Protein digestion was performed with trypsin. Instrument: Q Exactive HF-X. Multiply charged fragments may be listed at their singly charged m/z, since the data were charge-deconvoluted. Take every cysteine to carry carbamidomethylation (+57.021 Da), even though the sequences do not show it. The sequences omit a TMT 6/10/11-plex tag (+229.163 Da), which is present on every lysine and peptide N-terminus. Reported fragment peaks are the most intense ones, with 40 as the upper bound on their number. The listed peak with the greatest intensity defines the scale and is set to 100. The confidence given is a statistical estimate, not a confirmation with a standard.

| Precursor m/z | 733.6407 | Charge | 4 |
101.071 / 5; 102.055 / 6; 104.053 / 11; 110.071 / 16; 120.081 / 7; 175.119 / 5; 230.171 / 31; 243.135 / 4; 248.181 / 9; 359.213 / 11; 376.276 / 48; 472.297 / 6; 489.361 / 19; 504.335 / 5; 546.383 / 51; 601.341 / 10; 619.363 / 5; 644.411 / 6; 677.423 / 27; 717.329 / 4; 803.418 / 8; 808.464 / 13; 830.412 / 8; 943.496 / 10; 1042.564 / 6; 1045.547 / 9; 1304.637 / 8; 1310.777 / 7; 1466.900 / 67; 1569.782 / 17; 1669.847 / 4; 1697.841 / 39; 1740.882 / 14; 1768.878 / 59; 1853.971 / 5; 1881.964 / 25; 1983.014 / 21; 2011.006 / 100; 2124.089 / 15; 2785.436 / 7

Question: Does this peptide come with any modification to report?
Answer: No modification to report.

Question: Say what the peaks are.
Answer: [(376.28, "y1"), (489.36, "y2"), (546.38, "y3"), (677.42, "y4"), (808.46, "y5"), (359.21, "b1"), (472.30, "b2"), (601.34, "b3"), (803.42, "b5"), (1304.64, "b9"), (1569.78, "b12"), (1697.84, "b13"), (1768.88, "b14"), (1881.96, "b15"), (2011.01, "b16"), (2124.09, "b17"), (1669.85, "a13"), (1740.88, "a14"), (1853.97, "a15"), (1983.01, "a16"), (243.14, "int IE"), (101.07, "imm. Q"), (102.06, "imm. E"), (104.05, "imm. M"), (230.17, "intact tag")]

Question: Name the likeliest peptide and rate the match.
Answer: EIEMASEERPPAQALEIMMGLK - firm

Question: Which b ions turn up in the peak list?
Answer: b1, b2, b3, b5, b9, b12, b13, b14, b15, b16 and b17.

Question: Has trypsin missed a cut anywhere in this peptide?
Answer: There are none.

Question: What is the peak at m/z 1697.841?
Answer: The ion at m/z 1697.841 is b13, corresponding to the first 13 residues (EIEMASEERPPAQ), charge 1+.

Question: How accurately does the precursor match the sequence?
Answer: The m/z calculates to 733.6403, so the error is +0.5 ppm.